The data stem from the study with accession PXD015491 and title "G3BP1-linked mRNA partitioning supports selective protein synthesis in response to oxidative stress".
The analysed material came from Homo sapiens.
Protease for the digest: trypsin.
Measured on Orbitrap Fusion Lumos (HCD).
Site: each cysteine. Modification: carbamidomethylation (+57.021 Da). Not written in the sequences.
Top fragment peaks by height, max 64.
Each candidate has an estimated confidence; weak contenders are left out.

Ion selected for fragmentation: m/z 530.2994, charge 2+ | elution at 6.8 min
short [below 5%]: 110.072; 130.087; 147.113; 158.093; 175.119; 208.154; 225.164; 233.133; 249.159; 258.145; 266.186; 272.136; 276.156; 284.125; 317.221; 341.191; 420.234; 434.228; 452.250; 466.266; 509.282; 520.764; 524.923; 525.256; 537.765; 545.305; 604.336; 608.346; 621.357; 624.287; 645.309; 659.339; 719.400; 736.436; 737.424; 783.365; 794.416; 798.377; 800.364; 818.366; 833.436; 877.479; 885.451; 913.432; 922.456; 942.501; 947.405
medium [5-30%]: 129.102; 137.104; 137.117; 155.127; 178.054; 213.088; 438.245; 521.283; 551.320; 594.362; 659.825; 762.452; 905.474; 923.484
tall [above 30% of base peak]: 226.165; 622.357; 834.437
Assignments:
155.13  y1 +K[Label:13C(6)15N(2)]
226.17  y2 +A
341.19  y3 +D
438.25  y4 +P
509.28  y5 +A
608.35  y6 +V
794.42  y8 +GE
266.19  b2 +VR[Label:13C(6)15N(4)]
452.25  b4 +GE
551.32  b5 +V
622.36  b6 +A
834.44  b8 +PD
905.47  b9 +A
137.12  y1-18
208.15  y2-18
420.23  y4-18
249.16  b2-17
594.36  a6
877.48  a9
213.09  internal PD
284.13  internal APD
Peptide call: VR[Label:13C(6)15N(4)]GEVAPDAK[Label:13C(6)15N(2)] (99%)
Elemental formula: C32[13C]12H76N8[15N]6O15 | Calculated monoisotopic mass: 1058.5839 Da | Mass error: +0.3 ppm | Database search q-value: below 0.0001 | Protein: Galectin-1 (LGALS1, P09382) | Location: 20-29 | Measured neutral mass: 1058.584 Da